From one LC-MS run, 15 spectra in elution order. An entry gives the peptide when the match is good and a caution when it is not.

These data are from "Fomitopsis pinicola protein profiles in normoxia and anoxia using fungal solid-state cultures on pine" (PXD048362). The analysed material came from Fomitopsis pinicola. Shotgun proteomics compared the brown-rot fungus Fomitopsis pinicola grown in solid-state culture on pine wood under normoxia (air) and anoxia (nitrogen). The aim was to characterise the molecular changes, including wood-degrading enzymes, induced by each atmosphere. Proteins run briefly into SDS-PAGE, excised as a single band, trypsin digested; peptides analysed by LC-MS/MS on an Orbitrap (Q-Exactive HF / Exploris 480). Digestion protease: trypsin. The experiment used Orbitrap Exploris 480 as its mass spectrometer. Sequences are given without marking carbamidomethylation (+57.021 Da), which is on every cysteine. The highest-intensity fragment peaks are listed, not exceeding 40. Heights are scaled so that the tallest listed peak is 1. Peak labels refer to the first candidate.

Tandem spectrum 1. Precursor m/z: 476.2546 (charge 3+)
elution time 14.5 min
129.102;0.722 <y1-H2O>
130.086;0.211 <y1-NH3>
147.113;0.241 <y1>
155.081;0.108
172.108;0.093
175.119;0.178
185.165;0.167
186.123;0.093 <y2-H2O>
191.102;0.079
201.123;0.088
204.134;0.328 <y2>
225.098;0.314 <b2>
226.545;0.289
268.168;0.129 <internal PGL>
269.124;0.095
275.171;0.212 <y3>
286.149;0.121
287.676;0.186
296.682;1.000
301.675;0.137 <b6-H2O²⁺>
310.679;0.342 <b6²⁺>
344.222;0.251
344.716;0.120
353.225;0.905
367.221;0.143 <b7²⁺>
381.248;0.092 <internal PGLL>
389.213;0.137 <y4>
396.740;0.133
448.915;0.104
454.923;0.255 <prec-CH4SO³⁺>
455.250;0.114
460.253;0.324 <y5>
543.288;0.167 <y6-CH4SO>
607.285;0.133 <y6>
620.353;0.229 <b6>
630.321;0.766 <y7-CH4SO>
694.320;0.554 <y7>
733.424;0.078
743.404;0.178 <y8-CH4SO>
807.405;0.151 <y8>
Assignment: HSKPGLLSM(+15.99)ANAGK
Est. probability: 0.99

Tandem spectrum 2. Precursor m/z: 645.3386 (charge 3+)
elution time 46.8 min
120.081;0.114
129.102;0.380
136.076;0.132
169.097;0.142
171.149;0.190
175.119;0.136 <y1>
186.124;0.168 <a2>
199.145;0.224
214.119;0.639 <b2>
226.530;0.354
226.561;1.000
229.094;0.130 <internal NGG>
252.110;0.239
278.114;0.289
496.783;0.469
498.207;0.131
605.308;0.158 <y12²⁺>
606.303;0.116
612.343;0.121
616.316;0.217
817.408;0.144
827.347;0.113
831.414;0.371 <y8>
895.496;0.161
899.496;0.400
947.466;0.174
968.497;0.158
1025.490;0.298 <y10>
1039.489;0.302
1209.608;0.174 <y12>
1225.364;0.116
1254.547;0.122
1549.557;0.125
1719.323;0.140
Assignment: VNVNGGAIALGHPLGCTGAR
Est. probability: 0.90

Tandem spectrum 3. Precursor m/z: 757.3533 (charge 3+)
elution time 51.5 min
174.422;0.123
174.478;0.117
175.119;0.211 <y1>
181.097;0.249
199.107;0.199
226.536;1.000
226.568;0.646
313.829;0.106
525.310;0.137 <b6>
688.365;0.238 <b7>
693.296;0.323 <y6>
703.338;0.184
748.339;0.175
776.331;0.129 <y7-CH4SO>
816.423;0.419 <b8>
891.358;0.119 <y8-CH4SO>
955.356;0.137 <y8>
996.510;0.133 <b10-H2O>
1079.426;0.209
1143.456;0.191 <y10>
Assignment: IPSAVGYQPTLSTDM(+15.99)GGM(+15.99)QER
Est. probability: 0.90

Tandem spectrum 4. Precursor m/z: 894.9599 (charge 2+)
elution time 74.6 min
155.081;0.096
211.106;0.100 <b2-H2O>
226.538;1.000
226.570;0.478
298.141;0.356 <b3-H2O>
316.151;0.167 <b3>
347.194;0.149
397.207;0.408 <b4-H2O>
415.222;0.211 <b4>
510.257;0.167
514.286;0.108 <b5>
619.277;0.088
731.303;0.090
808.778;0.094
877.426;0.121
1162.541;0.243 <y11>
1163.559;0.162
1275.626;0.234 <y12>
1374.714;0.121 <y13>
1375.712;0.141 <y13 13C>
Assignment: (+42.01)-SVSVVLGTQWGDEGKGK
Est. probability: 0.90

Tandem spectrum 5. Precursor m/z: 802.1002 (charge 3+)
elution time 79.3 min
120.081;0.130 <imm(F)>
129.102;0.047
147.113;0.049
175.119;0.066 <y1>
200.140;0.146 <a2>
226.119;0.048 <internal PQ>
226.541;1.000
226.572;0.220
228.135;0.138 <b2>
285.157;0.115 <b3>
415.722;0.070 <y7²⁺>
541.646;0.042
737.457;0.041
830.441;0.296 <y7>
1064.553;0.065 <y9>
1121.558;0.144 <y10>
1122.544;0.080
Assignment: NLGLPKFPTTTIGSFPQTSEIR
Est. probability: 0.90

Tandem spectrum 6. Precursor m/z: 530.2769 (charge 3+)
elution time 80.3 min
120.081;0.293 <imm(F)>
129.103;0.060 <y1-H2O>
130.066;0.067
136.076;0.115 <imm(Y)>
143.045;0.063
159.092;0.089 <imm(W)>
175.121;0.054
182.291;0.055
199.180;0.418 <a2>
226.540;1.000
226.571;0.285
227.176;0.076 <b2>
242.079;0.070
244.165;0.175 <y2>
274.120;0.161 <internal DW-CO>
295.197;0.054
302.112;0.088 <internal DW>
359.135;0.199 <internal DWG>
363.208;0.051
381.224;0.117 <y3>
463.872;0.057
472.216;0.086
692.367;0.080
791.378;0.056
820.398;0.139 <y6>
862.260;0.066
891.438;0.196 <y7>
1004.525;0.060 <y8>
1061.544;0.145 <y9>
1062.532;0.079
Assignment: LIDWGLAEFYHPK
Est. probability: 0.99

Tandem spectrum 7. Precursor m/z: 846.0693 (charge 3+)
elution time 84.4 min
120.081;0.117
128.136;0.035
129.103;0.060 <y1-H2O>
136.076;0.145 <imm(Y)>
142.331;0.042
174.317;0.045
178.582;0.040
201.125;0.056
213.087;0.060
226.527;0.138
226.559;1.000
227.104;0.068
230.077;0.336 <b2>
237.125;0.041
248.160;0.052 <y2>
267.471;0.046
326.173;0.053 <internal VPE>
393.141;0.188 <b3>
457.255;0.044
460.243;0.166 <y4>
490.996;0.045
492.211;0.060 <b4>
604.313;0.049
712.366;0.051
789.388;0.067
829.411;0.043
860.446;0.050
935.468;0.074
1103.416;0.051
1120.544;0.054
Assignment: DNYVPEVSALDTSATGLEVDPDTK
Est. probability: 0.60

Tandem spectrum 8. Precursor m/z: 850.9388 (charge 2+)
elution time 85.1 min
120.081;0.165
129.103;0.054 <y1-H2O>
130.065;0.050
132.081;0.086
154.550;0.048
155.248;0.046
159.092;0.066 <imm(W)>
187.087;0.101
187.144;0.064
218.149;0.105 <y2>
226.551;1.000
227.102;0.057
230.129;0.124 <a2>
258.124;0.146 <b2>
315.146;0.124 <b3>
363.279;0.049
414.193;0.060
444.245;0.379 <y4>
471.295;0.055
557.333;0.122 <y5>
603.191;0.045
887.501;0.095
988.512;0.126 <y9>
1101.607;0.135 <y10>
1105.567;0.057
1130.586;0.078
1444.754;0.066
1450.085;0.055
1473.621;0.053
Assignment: AWGADVINMSVLPEAK
Est. probability: 0.90

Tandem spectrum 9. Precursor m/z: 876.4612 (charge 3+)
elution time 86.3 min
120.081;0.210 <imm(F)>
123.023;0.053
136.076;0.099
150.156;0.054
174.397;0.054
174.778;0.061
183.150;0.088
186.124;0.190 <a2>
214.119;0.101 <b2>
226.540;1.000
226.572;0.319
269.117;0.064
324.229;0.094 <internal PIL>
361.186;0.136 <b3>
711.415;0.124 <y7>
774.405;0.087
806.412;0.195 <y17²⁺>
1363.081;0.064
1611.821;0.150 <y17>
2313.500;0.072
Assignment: NVFFNPILAPGGGATEM(+15.99)AISVGLHAK
Est. probability: 0.60

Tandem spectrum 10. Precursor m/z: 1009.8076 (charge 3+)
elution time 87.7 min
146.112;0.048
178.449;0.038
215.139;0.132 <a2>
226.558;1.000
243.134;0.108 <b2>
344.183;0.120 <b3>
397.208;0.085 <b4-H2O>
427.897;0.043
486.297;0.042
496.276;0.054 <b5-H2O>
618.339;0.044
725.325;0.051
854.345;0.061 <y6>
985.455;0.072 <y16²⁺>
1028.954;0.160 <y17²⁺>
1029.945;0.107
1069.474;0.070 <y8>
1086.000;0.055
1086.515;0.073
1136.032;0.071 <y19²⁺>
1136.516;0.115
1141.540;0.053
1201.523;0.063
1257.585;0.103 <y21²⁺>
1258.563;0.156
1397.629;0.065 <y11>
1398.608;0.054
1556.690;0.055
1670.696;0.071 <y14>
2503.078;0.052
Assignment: LETAVNETISWLDSAQEASKEEYEER
Est. probability: 0.90

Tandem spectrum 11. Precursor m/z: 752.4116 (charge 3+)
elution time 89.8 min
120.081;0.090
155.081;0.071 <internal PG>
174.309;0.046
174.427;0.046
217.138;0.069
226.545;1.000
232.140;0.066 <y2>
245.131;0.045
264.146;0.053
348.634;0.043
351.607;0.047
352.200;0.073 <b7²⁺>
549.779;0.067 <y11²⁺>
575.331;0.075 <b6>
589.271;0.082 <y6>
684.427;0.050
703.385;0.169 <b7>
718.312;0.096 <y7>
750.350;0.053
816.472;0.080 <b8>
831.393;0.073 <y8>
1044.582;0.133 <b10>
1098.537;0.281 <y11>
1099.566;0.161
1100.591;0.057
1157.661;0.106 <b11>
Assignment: VHGAPIQILDLPGIIEGANDGR
Est. probability: 0.90

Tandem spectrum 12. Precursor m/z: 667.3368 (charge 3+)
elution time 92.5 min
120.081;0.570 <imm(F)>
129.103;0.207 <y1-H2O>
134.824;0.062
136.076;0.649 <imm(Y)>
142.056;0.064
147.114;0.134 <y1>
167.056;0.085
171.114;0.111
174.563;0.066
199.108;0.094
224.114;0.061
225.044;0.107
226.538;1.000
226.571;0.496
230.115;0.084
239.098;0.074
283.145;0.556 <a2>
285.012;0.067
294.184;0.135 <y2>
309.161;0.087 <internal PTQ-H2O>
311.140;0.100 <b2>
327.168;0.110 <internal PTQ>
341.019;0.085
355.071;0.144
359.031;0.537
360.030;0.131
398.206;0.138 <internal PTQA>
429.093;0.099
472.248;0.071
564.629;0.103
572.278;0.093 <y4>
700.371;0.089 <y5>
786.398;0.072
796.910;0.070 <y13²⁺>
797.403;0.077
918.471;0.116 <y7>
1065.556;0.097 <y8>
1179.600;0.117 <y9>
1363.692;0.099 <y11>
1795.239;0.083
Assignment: YFPTQALNFAFKDYFK
Est. probability: 0.99

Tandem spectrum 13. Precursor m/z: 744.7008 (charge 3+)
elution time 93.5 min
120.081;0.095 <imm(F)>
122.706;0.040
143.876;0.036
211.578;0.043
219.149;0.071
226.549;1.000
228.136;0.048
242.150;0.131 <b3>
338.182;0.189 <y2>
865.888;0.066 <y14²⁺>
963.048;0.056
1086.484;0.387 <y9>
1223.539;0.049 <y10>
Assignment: AGLLFVFNFHPTNSFSDYR
Est. probability: 0.90

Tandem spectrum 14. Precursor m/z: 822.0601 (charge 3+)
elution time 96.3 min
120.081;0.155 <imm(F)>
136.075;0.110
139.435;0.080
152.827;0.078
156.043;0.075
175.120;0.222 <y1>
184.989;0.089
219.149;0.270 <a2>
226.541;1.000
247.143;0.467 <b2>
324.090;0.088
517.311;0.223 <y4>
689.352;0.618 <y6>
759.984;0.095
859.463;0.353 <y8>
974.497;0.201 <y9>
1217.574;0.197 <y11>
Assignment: VFVLDEADNMLDQDGLGDQTLR
Est. probability: 0.90

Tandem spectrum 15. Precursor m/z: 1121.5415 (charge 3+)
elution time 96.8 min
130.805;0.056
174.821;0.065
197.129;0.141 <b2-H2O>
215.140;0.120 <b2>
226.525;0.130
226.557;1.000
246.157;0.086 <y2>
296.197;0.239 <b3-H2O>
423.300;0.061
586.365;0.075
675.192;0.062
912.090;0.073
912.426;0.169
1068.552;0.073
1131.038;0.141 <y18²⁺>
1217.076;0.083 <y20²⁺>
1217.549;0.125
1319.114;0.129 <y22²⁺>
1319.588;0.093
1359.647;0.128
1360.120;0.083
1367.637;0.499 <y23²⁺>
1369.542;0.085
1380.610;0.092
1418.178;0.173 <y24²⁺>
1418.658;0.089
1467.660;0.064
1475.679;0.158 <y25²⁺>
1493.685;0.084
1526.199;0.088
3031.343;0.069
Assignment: LTVVDTPGFGDFVNNDECWRPIVENIEAR
Est. probability: 0.90